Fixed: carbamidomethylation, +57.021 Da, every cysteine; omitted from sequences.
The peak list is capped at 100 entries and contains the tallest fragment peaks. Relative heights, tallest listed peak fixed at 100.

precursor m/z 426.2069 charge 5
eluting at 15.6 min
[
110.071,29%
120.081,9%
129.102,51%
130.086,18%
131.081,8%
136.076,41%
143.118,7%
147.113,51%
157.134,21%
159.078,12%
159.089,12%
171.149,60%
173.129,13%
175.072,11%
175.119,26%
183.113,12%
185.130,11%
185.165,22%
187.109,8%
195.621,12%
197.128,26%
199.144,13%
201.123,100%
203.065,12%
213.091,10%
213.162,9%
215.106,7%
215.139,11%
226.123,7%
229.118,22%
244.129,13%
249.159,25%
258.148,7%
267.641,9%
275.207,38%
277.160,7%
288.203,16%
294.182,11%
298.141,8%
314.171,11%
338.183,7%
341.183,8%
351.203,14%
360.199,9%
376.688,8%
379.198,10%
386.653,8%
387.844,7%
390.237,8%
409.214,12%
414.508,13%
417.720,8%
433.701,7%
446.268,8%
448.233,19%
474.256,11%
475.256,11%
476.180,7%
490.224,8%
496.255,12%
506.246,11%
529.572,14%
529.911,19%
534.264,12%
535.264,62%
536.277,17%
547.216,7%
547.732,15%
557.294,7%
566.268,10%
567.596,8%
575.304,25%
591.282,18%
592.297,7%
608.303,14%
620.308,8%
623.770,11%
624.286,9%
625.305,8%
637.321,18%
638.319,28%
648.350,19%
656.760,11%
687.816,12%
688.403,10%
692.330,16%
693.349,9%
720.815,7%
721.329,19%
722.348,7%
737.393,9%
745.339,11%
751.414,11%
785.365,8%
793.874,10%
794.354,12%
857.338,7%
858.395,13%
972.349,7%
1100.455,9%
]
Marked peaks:
y1 147.113
y2 275.207
y3 390.237
y3²⁺ 195.621
y6 721.329
y7 858.395
y9²⁺ 566.268
y10²⁺ 623.770
y11²⁺ 687.816
y12²⁺ 745.339
y13²⁺ 793.874
y13³⁺ 529.572
y14³⁺ 567.596
b2 199.144
b3 314.171
y1-H2O 129.102
y1-NH3 130.086
y3-NH3²⁺ 187.109
y4-H2O²⁺ 244.129
a2 171.149
PDK internal 341.183
H immonium 110.071
y13³⁺ isotope 529.911
Putative peptide: VVDLNPDKN[Deamidated]CIHTDDDKK
Chance of being right: 95%
Modifications: deamidation on N9
Chemical formula: C88H143N25O34S
Theoretical neutral mass: 2125.9950 Da
Intensity explained: 29%
Backbone bonds with an ion: 13 of 17
Observed mass: 2125.998 Da
Order taken from the database: C10-I11, T13-D15

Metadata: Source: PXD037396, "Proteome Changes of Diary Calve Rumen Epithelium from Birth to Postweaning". The analysed material came from Bos taurus. The sample: strain: Holstein; material: rumen epithelium. Digestion protease: trypsin. For these measurements the instrument was Q Exactive HF and fragmentation was done by HCD.